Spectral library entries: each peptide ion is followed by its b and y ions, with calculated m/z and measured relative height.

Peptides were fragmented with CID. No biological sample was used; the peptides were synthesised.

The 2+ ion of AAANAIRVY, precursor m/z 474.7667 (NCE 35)
<pre>
143.081  6 (b2)
182.081  34 (y1)
214.119  9 (b3)
281.150  32 (y2)
311.190  8 (y5++)
328.162  14 (b4)
334.696  20 (b7++)
368.211  2 (y6++)
384.230  18 (b8++)
399.199  33 (b5)
403.730  38 (y7++)
437.251  63 (y3)
439.248  6 (y8++)
512.283  19 (b6)
550.335  100 (y4)
621.372  37 (y5)
668.384  51 (b7)
735.415  31 (y6)
767.452  66 (b8)
806.452  27 (y7)
</pre>

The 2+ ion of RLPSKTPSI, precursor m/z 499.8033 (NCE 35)
<pre>
219.134  15 (y2)
270.192  9 (b2)
316.187  100 (y3)
342.214  4 (b6++)
390.740  7 (b7++)
417.234  25 (y4)
434.256  33 (b8++)
454.277  7 (b4)
582.372  71 (b5)
683.420  96 (b6)
729.414  5 (y7)
842.498  4 (y8)
</pre>

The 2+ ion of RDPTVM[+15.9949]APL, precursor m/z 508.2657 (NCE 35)
<pre>
229.155  72 (y2)
272.135  3 (b2)
300.192  19 (y3)
358.673  5 (b6++)
394.192  8 (b7++)
442.718  29 (b8++)
447.227  16 (y4)
470.236  4 (b4)
546.296  2 (y5)
569.304  17 (b5)
716.340  23 (b6)
744.396  3 (y7)
787.377  100 (b7)
884.429  1 (b8)
</pre>

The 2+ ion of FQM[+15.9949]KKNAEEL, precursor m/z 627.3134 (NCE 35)
<pre>
261.145  4 (y2)
276.134  49 (b2)
340.183  3 (b5++)
390.187  3 (y3)
416.232  1 (y7++)
423.170  11 (b3)
432.723  5 (b7++)
461.224  8 (y4)
489.750  23 (y8++)
497.245  38 (b8++)
551.265  5 (b4)
553.779  15 (y9++)
561.766  100 (b9++)
575.267  6 (y5)
679.360  13 (b5)
703.362  23 (y6)
793.403  11 (b6)
831.457  20 (y7)
864.440  12 (b7)
978.492  34 (y8)
993.482  18 (b8)
</pre>

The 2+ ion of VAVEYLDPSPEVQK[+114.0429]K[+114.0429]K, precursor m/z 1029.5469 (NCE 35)
<pre>
389.251  2 (y2)
399.224  3 (b4)
562.287  7 (b5)
631.389  5 (y3)
634.852  8 (y9++)
675.371  8 (b6)
692.365  2 (y10++)
748.907  2 (y11++)
759.447  5 (y4)
790.398  25 (b7)
830.439  5 (y12++)
858.516  3 (y5)
894.960  7 (y13++)
944.494  6 (y14++)
956.494  7 (b15++)
974.483  3 (b9)
980.013  2 (y15++)
987.558  1 (y6)
1084.611  12 (y7)
1171.643  4 (y8)
1200.578  3 (b11)
1268.696  100 (y9)
1299.647  3 (b12)
1383.723  26 (y10)
1427.705  2 (b13)
1496.807  6 (y11)
1659.870  3 (y12)
1669.843  2 (b14)
</pre>

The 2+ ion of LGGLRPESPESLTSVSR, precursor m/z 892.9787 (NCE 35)
<pre>
341.218  3 (b4)
361.219  2 (y3)
448.251  4 (y4)
454.253  1 (b9++)
497.319  32 (b5)
531.775  2 (y10++)
549.299  6 (y5)
562.291  5 (b11++)
594.372  3 (b6)
596.296  8 (y11++)
618.833  3 (b12++)
644.823  2 (y12++)
662.383  5 (y6)
669.357  2 (b13++)
712.873  1 (b14++)
722.873  1 (y13++)
723.415  59 (b7)
749.415  45 (y7)
762.407  2 (b15++)
779.415  4 (y14++)
805.923  1 (b16++)
807.926  9 (y15++)
810.447  13 (b8)
836.437  4 (y16++)
878.458  30 (y8)
975.511  29 (y9)
1036.542  38 (b10)
1062.543  74 (y10)
1123.574  8 (b11)
1191.585  8 (y11)
1236.658  10 (b12)
1288.638  100 (y12)
1337.706  6 (b13)
1424.738  4 (b14)
1523.806  6 (b15)
1610.838  8 (b16)
</pre>